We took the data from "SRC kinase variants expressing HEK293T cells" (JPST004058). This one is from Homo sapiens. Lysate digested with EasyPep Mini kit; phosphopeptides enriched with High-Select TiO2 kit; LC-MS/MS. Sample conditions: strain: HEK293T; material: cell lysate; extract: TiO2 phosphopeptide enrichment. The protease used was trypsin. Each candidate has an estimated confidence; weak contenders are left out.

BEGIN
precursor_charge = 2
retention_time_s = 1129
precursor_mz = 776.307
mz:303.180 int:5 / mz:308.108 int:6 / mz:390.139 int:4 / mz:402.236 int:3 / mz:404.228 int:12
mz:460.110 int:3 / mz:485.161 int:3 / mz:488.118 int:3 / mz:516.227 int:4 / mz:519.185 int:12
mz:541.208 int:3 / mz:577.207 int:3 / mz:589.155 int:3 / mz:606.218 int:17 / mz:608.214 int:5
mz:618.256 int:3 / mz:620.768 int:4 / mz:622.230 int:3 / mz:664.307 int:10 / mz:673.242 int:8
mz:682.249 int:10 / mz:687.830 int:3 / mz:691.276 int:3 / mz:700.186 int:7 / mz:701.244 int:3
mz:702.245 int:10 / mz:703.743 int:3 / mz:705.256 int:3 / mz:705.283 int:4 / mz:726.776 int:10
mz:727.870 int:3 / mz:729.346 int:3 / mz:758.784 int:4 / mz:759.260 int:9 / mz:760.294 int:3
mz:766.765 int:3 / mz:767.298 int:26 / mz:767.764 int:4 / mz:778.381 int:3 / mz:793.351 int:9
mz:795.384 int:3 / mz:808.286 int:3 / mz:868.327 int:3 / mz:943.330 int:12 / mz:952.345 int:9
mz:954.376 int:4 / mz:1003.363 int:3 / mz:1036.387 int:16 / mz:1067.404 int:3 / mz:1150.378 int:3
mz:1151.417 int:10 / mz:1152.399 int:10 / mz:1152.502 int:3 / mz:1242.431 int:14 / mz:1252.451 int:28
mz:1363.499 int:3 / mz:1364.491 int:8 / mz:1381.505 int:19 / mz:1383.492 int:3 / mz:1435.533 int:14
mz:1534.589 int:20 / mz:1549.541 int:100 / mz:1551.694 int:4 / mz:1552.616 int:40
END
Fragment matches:
y2	303.180
y3	404.228
b5	516.227
int ETDY(ph)	589.155
y5	664.307
y10-H2O^2	682.249
y11^2	726.776
b6	759.260
precursor-H2O^2	767.298
y6	793.351
y7	1036.387
y8	1151.417
y9	1252.451
y10-H2O	1363.499
y10-NH3	1364.491
y10	1381.505
y11-NH3	1435.533
Candidate peptides:
  VAETDY(ph)EMETQR, 99%
Formula: C60H95N16O28PS
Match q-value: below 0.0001
Taxon: Homo sapiens
Observed mass: 1550.599 Da
Order taken from the database: M8-E9, Q11-R12